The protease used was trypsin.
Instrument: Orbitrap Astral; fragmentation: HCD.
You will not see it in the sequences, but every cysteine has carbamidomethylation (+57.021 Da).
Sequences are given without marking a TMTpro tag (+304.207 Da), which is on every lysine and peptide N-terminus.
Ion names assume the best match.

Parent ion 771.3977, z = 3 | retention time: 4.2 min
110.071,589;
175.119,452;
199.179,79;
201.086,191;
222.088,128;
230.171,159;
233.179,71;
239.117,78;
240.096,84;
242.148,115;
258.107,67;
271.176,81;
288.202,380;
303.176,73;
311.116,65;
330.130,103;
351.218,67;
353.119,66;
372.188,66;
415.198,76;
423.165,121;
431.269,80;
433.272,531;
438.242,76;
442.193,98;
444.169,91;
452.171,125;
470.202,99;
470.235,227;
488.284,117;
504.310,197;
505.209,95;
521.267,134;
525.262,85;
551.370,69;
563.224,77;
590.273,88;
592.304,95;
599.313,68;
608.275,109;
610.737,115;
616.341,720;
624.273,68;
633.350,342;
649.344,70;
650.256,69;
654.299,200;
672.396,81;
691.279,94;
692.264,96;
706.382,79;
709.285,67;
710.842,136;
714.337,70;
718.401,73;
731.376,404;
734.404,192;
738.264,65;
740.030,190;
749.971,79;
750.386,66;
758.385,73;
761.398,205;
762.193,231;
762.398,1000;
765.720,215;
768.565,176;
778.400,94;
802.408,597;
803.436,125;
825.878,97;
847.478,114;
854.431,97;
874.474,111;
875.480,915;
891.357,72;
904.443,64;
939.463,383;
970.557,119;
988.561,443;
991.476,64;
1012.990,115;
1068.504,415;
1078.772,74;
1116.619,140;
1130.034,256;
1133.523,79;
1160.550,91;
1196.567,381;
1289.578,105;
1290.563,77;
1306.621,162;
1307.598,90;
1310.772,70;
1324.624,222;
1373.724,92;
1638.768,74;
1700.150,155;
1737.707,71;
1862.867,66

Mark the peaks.
110.071 imm. H | 175.119 y1 | 201.086 int. AE | 240.096 int. QE-18 | 242.148 int. IQ | 258.107 int. QE | 271.176 y2-17 | 288.202 y2 | 330.130 int. AEE | 433.272 b1 | 444.169 int. DQAE | 470.235 y8(2+) | 488.284 y4 | 504.310 b2 | 590.273 y10-17(2+) | 599.313 y5-17 | 616.341 y5 | 633.350 b3 | 654.299 y11-17(2+) | 710.842 y12-17(2+) | 714.337 y6-17 | 731.376 y6 | 734.404 a4 | 762.398 b4 | 765.720 precursor-17(3+) | 802.408 y7 | 875.480 b5 | 904.443 b13-17(2+) | 939.463 y8 | 970.557 b6-18 | 988.561 b6 | 1012.990 b15(2+) | 1068.504 y9 | 1116.619 b7 | 1196.567 y10 | 1306.621 y11-18 | 1307.598 y11-17 | 1324.624 y11 | 1373.724 b9 | 1862.867 y16-17

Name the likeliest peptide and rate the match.
1. QAEELIQQEHADQAEIR (0.99)

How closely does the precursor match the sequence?
That is an error of -0.7 ppm, since the calculated m/z is 771.3982.

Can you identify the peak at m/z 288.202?
mz=288.202; ion=y2; description=the last 2 residues (IR), charge 1+

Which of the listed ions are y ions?
y1, y2, y4, y5, y6, y7, y8, y9, y10 and y11.